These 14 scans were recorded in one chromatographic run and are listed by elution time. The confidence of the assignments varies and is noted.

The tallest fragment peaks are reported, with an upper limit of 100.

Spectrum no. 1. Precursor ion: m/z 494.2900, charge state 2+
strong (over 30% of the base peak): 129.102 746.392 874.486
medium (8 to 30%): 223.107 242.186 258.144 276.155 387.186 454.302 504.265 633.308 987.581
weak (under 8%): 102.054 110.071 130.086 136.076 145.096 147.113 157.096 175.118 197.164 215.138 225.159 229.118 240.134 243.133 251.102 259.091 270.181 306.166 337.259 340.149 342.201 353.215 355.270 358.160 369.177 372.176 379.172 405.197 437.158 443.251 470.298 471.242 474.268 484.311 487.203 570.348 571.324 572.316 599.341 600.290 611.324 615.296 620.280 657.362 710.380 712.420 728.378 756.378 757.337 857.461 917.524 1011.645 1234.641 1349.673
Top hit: LKLEVEEK - 0.98
Labelled peaks: 102.054 [Imm-E], 129.102 [y1-18], 130.086 [y1-17], 147.113 [y1], 215.138 [int. LE-28], 225.159 [b2-17], 229.118 [int. EV], 242.186 [b2], 243.133 [int. LE], 258.144 [y2-18], 259.091 [int. EE], 276.155 [y2], 337.259 [b3-18], 340.149 [int. EVE-18], 342.201 [int. LEV], 355.270 [b3], 358.160 [int. EVE], 387.186 [y3-18], 405.197 [y3], 470.298 [int. KLEV], 471.242 [int. LEVE], 484.311 [b4], 487.203 [int. EVEE], 504.265 [y4], 615.296 [y5-18], 633.308 [y5], 712.420 [b6], 728.378 [y6-18], 746.392 [y6], 857.461 [y7-17], 874.486 [y7]

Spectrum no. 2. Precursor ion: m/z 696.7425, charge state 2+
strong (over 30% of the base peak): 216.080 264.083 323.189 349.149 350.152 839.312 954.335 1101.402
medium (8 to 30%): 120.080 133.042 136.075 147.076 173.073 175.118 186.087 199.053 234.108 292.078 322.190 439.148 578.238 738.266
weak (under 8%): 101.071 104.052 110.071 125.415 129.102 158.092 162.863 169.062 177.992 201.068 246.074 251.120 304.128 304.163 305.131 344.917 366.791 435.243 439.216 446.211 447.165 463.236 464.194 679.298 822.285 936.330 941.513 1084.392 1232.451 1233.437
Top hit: none found

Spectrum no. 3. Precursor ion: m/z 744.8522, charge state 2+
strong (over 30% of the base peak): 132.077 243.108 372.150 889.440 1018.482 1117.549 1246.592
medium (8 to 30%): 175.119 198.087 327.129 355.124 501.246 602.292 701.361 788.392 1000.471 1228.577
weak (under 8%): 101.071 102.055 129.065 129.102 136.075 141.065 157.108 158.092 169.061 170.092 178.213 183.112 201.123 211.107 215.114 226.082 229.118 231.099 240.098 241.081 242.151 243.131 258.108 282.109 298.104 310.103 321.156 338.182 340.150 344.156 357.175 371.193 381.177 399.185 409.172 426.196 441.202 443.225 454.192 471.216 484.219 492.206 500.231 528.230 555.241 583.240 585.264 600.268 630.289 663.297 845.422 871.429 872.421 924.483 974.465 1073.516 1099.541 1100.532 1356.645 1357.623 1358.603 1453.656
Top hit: unknown

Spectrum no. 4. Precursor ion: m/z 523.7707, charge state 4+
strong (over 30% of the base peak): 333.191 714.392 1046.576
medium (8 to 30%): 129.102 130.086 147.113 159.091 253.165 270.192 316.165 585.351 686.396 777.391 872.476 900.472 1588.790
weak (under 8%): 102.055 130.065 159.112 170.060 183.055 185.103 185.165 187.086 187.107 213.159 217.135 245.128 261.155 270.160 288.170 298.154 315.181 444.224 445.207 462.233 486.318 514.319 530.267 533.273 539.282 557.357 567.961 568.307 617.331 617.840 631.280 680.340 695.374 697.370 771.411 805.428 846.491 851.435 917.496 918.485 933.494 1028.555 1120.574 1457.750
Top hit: none found

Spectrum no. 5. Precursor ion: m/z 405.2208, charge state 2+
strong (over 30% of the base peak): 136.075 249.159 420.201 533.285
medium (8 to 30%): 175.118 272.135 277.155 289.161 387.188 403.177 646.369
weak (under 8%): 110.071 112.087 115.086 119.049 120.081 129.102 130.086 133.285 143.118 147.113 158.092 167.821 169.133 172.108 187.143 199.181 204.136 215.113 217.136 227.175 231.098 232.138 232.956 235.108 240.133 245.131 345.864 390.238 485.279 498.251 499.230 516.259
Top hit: YLLMGGR - 0.99
Labelled peaks: 112.087 [Imm-R-17], 136.075 [Imm-Y], 158.092 [y1-17], 175.118 [y1], 199.181 [int. LL-28], 215.113 [y2-17], 217.136 [int. LM-28], 227.175 [int. LL], 232.138 [y2], 245.131 [int. LM], 249.159 [a2], 272.135 [y3-17], 277.155 [b2], 289.161 [y3], 390.238 [b3], 403.177 [y4-17], 420.201 [y4], 516.259 [y5-17], 533.285 [y5], 646.369 [y6]

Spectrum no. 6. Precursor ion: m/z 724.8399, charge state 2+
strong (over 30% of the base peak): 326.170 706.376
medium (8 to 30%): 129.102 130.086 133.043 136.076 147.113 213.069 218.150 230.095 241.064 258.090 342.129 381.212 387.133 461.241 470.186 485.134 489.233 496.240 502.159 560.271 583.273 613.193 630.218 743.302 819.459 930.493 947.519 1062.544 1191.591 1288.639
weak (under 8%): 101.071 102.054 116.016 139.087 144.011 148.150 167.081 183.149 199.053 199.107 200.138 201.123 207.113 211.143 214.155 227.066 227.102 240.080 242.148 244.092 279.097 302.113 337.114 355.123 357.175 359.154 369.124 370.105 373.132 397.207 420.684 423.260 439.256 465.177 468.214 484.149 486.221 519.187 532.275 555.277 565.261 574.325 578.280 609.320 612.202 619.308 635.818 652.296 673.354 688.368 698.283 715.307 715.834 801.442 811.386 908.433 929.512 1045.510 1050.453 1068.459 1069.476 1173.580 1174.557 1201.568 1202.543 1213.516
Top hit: C(cam)PEDQLPLDYAK - 0.99
Labelled peaks: 101.071 [Imm-Q], 102.054 [Imm-E], 129.102 [y1-18], 130.086 [y1-17], 133.043 [a1], 136.076 [Imm-Y], 147.113 [y1], 183.149 [int. LP-28], 199.107 [int. PE-28], 200.138 [y2-18], 201.123 [y2-17], 211.143 [int. LP], 214.155 [int. QL-28], 218.150 [y2], 227.102 [int. PE], 230.095 [a2], 240.080 [b2-18], 242.148 [int. QL], 244.092 [int. DQ], 258.090 [b2], 279.097 [int. DY], 326.170 [int. PLD], 342.129 [int. PED], 355.123 [int. EDQ-18], 357.175 [int. DQL], 369.124 [b3-18], 373.132 [int. EDQ], 381.212 [y3], 387.133 [b3], 439.256 [int. LPLD], 470.186 [int. PEDQ], 484.149 [b4-18], 486.221 [int. EDQL], 489.233 [int. PLDY], 496.240 [y4], 502.159 [b4], 560.271 [int. PLDYA], 583.273 [int. PEDQL], 609.320 [y5], 612.202 [b5-18], 613.193 [b5-17], 630.218 [b5], 635.818 [y11-18^2], 688.368 [y6-18], 706.376 [y6], 715.307 [a6], 715.834 [precursor-18^2], 743.302 [b6], 801.442 [y7-18], 819.459 [y7], 929.512 [y8-18], 930.493 [y8-17], 947.519 [y8], 1045.510 [y9-17], 1050.453 [b9-18], 1062.544 [y9], 1068.459 [b9], 1173.580 [y10-18], 1174.557 [y10-17], 1191.591 [y10], 1213.516 [b10-18], 1288.639 [y11]

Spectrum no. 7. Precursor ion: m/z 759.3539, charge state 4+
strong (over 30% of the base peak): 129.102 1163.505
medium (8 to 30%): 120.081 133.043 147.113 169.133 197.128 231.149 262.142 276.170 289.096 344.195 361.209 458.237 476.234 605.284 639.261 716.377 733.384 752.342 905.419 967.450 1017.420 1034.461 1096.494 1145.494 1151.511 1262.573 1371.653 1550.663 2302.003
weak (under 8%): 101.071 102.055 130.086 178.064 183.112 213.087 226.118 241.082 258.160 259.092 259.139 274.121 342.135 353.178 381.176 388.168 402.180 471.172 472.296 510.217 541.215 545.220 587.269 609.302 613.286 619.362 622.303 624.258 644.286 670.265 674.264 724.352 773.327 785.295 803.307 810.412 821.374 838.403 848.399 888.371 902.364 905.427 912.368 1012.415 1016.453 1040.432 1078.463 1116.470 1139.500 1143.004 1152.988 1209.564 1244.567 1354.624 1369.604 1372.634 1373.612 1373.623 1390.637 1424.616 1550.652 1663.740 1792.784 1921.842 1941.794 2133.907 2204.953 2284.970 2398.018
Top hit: no confident match

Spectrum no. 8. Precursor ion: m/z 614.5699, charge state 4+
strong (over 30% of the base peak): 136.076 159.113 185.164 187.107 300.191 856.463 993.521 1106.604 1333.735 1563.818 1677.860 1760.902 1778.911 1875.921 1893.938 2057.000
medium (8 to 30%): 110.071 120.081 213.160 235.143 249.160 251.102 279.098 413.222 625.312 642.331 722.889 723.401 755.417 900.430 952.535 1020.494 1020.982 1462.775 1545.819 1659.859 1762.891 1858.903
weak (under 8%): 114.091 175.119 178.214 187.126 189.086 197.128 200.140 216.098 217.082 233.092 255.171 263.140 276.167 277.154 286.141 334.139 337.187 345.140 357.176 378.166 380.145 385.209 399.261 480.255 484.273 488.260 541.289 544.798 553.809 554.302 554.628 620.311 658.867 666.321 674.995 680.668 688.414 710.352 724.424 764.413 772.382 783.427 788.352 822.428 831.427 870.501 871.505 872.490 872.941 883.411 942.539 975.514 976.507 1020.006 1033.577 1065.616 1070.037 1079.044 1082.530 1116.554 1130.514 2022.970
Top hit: SVIVYDTNTENILHTLTQHTR - 0.99
Labelled peaks: 110.071 [Imm-H], 136.076 [Imm-Y], 159.113 [a2], 175.119 [y1], 185.164 [int. VI-28], 187.107 [b2], 189.086 [int. DT-28], 213.160 [int. VI], 216.098 [int. TN], 217.082 [int. DT], 235.143 [int. VY-28], 251.102 [int. YD-28], 263.140 [int. VY], 276.167 [y2], 279.098 [int. YD], 300.191 [b3], 345.140 [int. NTE], 357.176 [int. ENI], 378.166 [int. VYD], 380.145 [int. YDT], 399.261 [b4], 413.222 [y3], 480.255 [int. LTQH], 488.260 [y12^3], 541.289 [y4], 544.798 [y9-18^2], 553.809 [y9^2], 625.312 [y5-17], 642.331 [y5], 722.889 [y12-18^2], 755.417 [y6], 856.463 [y7], 975.514 [y8-18], 976.507 [y8-17], 993.521 [y8], 1020.006 [y17-18^2], 1020.494 [y17-17^2], 1070.037 [y18-17^2], 1106.604 [y9], 1333.735 [y11], 1462.775 [y12], 1545.819 [y13-18], 1563.818 [y13], 1659.859 [y14-18], 1677.860 [y14], 1760.902 [y15-18], 1778.911 [y15], 1875.921 [y16-18], 1893.938 [y16], 2057.000 [y17]

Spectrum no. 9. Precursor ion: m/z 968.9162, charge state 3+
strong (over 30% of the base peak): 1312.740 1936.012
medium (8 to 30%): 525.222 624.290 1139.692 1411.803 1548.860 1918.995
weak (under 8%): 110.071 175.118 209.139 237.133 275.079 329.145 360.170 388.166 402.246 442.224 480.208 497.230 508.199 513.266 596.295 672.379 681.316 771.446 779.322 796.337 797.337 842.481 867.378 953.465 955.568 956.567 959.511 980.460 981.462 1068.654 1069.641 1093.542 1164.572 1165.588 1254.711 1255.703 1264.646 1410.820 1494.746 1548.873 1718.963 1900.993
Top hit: unidentified

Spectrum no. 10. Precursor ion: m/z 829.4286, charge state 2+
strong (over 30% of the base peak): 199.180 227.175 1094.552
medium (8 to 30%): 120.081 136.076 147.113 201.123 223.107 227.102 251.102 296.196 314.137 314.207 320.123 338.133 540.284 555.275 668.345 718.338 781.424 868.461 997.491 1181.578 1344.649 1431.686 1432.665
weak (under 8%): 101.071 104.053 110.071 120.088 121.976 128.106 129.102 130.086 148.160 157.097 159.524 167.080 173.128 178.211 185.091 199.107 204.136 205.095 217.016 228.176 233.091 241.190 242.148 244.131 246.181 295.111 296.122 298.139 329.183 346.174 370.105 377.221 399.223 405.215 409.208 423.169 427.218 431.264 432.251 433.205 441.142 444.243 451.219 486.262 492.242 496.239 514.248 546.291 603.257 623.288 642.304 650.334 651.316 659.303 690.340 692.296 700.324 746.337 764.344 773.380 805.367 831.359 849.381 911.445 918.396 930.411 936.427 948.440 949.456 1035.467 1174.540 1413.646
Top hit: LLSYSPESLQYMVK - 0.99
Labelled peaks: 101.071 [Imm-Q], 104.053 [Imm-M], 129.102 [y1-18], 130.086 [y1-17], 136.076 [Imm-Y], 147.113 [y1], 157.097 [int. SP-28], 167.080 [int. SP-18], 173.128 [int. LS-28], 185.091 [int. SP], 199.107 [int. PE-28], 199.180 [a2], 201.123 [int. LS], 223.107 [int. SY-28], 227.102 [int. PE], 227.175 [b2], 233.091 [int. SY-18], 242.148 [int. LQ], 246.181 [y2], 251.102 [int. SY], 295.111 [int. YM], 296.122 [int. SPE-18], 296.196 [b3-18], 314.137 [int. SPE], 314.207 [b3], 320.123 [int. SYS-18], 329.183 [int. SLQ], 338.133 [int. SYS], 377.221 [y3], 405.215 [int. LQY], 423.169 [int. QYM], 427.218 [int. PESL], 451.219 [int. LSYS], 492.242 [int. SLQY], 540.284 [y4], 546.291 [b5-18], 555.275 [int. PESLQ], 651.316 [y5-17], 668.345 [y5], 718.338 [int. PESLQY], 781.424 [y6], 868.461 [y7], 997.491 [y8], 1094.552 [y9], 1181.578 [y10], 1344.649 [y11], 1431.686 [y12]

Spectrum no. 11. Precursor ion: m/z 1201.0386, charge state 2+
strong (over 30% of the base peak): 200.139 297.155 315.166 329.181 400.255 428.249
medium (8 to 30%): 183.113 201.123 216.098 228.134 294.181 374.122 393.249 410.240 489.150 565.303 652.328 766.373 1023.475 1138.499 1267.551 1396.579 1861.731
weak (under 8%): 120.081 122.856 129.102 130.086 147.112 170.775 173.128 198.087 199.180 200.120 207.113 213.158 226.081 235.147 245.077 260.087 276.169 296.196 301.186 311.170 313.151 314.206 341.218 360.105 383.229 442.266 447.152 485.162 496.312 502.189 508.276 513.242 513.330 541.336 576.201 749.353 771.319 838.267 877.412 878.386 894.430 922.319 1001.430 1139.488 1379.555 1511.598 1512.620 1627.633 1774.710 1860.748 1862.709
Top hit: VTNIISFDDEEDEQNSGDVFK - 0.99
Labelled peaks: 120.081 [Imm-F], 129.102 [y1-18], 130.086 [y1-17], 147.112 [y1], 173.128 [a2], 183.113 [b2-18], 198.087 [int. TN-18], 200.139 [int. NI-28], 201.123 [b2], 216.098 [int. TN], 228.134 [int. NI], 245.077 [int. DE], 260.087 [int. SGD], 276.169 [y2-18], 294.181 [y2], 296.196 [int. IIS-18], 297.155 [b3-18], 311.170 [int. TNI-18], 314.206 [int. IIS], 315.166 [b3], 329.181 [int. TNI], 341.218 [int. NII], 360.105 [int. DDE], 374.122 [int. DEE], 393.249 [y3], 400.255 [a4], 410.240 [b4-18], 428.249 [b4], 442.266 [int. TNII], 508.276 [y4], 541.336 [b5], 565.303 [y5], 652.328 [y6], 749.353 [y7-17], 766.373 [y7], 877.412 [y8-17], 894.430 [y8], 1023.475 [y9], 1138.499 [y10], 1267.551 [y11], 1379.555 [y12-17], 1396.579 [y12], 1511.598 [y13], 1860.748 [y16]

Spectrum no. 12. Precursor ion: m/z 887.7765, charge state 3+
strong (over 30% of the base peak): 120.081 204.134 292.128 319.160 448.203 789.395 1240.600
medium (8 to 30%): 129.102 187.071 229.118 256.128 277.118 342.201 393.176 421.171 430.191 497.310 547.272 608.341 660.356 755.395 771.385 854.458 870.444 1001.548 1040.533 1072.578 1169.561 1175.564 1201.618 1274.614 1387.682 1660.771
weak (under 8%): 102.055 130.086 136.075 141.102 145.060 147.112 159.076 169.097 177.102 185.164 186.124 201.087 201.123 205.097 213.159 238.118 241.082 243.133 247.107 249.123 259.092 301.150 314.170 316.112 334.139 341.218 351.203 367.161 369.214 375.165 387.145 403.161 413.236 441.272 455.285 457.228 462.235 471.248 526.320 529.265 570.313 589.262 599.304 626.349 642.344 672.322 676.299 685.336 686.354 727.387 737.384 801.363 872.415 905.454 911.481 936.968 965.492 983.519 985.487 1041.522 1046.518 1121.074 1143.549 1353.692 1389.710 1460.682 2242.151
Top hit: unidentified

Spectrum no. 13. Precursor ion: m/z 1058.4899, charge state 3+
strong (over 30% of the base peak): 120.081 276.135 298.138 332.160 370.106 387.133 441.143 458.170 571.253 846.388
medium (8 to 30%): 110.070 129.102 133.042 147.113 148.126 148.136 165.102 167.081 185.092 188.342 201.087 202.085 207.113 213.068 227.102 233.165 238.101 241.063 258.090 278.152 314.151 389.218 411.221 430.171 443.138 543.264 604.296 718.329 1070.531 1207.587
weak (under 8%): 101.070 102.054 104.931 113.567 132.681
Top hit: unknown

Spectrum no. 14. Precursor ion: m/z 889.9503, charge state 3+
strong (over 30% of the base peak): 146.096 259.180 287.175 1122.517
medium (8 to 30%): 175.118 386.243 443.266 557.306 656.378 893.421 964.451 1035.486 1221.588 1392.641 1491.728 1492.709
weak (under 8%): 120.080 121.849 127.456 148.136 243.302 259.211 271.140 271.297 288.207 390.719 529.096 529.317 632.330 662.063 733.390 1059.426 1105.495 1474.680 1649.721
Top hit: unidentified

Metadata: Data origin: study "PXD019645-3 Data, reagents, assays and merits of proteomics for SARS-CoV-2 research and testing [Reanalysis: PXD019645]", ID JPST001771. The study provides deep proteomes of cell line models used in SARS-CoV-2 research (Calu-3, Caco-2, ACE2-transfected A549, Vero E6) and follows proteome changes upon SARS-CoV-2 infection of Vero E6 cells. It also builds spectral libraries for DIA and PRM assays of viral proteins. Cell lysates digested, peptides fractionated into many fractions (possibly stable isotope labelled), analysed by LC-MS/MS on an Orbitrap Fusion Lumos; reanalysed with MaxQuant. Sample details: material: cells. Digestion of the proteins employed trypsin. Source instrument: Orbitrap Fusion Lumos.